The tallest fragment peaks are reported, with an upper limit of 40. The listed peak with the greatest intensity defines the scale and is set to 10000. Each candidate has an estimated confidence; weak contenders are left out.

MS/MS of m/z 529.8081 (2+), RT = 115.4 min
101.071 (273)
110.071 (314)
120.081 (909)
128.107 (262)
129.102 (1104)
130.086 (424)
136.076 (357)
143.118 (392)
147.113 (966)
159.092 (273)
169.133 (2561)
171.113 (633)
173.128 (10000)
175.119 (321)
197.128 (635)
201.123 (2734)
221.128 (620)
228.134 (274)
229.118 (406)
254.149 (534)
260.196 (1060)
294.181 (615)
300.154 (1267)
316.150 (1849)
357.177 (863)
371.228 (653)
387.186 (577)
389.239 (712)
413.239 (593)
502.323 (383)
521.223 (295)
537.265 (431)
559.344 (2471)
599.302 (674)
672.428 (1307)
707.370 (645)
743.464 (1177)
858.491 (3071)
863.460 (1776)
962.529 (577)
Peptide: SLDAIGIEIK
Probability: 0.99
Modified residues: none
Elemental formula: C47H83N11O16
Calculated mass: 1057.6019 Da
Precursor mass error: -0.3 ppm
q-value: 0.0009
Measured neutral mass: 1057.602 Da
Order not fixed by the main ion series: S1-L2
Annotation: 173.128 (a(2)+); 858.491 (y(8)+); 201.123 (b(2)+); 559.344 (y(5)+); 316.150 (b(3)+); 672.428 (y(6)+); 300.154 (int. LDA); 743.464 (y(7)+); 129.102 (y(1)-H2O+); 260.196 (y(2)+); 147.113 (y(1)+); 357.177 (int. DAIG); 389.239 (y(3)+); 371.228 (y(3)-H2O+); 171.113 (int. IG); 413.239 (int. LDAI); 387.186 (b(4)+); 130.086 (y(1)-NH3+); 229.118 (int. LD); 143.118 (int. IG-CO); 502.323 (y(4)+)

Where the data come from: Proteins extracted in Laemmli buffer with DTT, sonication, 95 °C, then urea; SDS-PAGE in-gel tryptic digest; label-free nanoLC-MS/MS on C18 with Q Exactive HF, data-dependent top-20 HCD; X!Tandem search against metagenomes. Recorded for this sample: organism: microbial mat metagenome (Epsilon- and Gammaproteobacteria); material: filamentous microbial biofilm; setting: shallow-water marine gas vent, about 3 m depth; extract: total protein, Laemmli buffer and urea, in-gel trypsin digest; method: label-free nanoLC-MS/MS, C18, Q Exactive HF, data-dependent acquisition. Digest: trypsin.